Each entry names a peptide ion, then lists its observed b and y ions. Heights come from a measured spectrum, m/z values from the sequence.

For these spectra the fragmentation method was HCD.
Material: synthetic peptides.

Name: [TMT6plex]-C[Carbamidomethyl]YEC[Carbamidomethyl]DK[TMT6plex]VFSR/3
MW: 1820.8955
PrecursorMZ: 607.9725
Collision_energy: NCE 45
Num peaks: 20
175.119 100 y1
262.151 22 y2
390.201 86 b1
409.219 25 y3
433.276 35 y5^2
508.288 18 y4
553.264 43 b2
570.805 5 y7^2
635.327 3 y8^2
657.815 30 b6^2
682.307 48 b3
716.858 6 y9^2
824.399 6 b9^2
842.337 13 b4
865.546 9 y5
957.364 80 b5
980.573 3 y6
1140.603 5 y7
1269.646 6 y8
1432.709 3 y9

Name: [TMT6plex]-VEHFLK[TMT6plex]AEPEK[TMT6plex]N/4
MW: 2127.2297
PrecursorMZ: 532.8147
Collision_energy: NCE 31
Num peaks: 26
298.174 22 b3^2
358.711 27 y4^2
371.708 23 b4^2
404.922 28 b6^3
428.250 7 b5^2
428.601 26 b7^3
458.281 11 b2
462.950 6 y8^3
471.615 100 b8^3
490.319 15 y2
503.966 4 b9^3
511.973 2 y9^3
546.980 8 b10^3
595.340 25 b3
606.879 4 b6^2
619.361 8 y3
637.379 16 y7^2
642.397 6 b7^2
666.066 3 b11^3
693.922 15 y8^2
706.919 26 b8^2
716.414 55 y4
742.409 3 b4
767.456 7 y9^2
845.457 3 y5
916.494 4 y6

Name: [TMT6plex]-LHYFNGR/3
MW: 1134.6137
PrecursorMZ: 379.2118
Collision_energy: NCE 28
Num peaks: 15
175.119 7 y1
232.140 8 y2
240.660 31 b2^2
247.130 1 y4^2
322.192 8 b3^2
328.661 4 y5^2
343.254 61 b1
346.183 49 y3
395.726 1 b4^2
397.191 6 y6^2
452.748 2 b5^2
480.313 100 b2
493.252 89 y4
643.377 6 b3
656.315 37 y5

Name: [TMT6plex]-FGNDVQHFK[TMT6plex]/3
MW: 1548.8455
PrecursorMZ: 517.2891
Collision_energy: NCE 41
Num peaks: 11
330.705 10 y3^2
376.276 35 y1
377.239 8 b1
434.260 7 b2
523.344 57 y2
548.303 18 b3
660.403 16 y3
663.330 100 b4
762.398 16 b5
788.462 2 y4
890.457 11 b6

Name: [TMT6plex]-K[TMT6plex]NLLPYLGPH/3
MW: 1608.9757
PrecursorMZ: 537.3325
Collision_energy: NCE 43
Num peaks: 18
156.077 48 y1
253.130 19 y2
294.218 3 b1^2
310.151 13 y3
351.239 30 b2^2
407.781 74 b3^2
423.235 5 y4
464.323 100 b4^2
512.850 15 b5^2
586.298 1 y5
587.428 3 b1
594.381 22 b6^2
650.923 2 b7^2
679.434 2 b8^2
683.351 3 y6
701.471 7 b2
814.555 7 b3
927.639 8 b4

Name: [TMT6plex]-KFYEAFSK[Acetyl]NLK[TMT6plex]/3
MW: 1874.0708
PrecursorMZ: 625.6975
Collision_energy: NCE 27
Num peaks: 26
302.205 2 y3^2
334.702 4 b3^2
376.276 93 y1
387.258 16 y4^2
399.223 21 b4^2
430.774 16 y5^2
434.742 27 b5^2
489.360 45 y2
504.308 15 y6^2
505.334 24 b2
508.276 13 b6^2
539.827 1 y7^2
551.792 8 b7^2
603.403 100 y3
636.845 8 b8^2
668.397 14 b3
693.866 7 b9^2
750.408 19 b10^2
773.508 21 y4
797.440 22 b4
860.540 37 y5
868.477 40 b5
1007.609 7 y6
1015.545 22 b6
1078.646 1 y7
1102.577 12 b7